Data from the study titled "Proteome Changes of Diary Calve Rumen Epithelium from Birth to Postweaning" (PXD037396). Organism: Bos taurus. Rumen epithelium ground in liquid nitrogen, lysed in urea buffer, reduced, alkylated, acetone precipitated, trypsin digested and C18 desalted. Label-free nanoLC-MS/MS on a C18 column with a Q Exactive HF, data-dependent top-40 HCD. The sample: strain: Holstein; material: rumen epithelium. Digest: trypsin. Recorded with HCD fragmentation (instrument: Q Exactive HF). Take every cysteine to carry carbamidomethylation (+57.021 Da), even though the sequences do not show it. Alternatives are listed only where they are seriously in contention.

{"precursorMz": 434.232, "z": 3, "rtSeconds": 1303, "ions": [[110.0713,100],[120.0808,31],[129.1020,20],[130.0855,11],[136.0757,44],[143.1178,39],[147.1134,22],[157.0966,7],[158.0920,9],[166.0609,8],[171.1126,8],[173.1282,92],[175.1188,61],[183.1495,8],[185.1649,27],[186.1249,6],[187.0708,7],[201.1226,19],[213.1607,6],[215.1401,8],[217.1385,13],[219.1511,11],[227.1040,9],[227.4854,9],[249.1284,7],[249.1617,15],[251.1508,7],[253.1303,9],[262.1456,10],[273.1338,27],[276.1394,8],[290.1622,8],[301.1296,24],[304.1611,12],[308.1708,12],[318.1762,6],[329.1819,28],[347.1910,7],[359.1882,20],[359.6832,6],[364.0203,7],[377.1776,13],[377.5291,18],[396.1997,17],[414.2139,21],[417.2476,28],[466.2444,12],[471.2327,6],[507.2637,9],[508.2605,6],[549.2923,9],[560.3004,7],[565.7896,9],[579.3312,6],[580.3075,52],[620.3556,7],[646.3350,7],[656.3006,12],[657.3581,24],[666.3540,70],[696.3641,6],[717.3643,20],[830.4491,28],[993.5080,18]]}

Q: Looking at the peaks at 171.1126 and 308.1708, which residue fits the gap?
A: Gap of 137.0582 observed, consistent with residue mass 137.0589 for histidine (H).

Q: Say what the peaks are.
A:
175.1188  y1 +R
304.1611  y2 +E
417.2476  y3 +I
580.3075  y4 +Y
717.3643  y5 +H
359.1882  y5^2+
830.4491  y6 +L
993.5080  y7 +Y
565.7896  y8^2+ +H
377.5291  y8^3+
171.1126  b2 +AV
308.1708  b3 +H
471.2327  b4 +Y
158.0920  y1-NH3
290.1622  b3-H2O
143.1178  a2
414.2139  int(HYL)
110.0713  imm(H)
136.0757  imm(Y)

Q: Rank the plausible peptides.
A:
  AVHYLHYIER (0.99)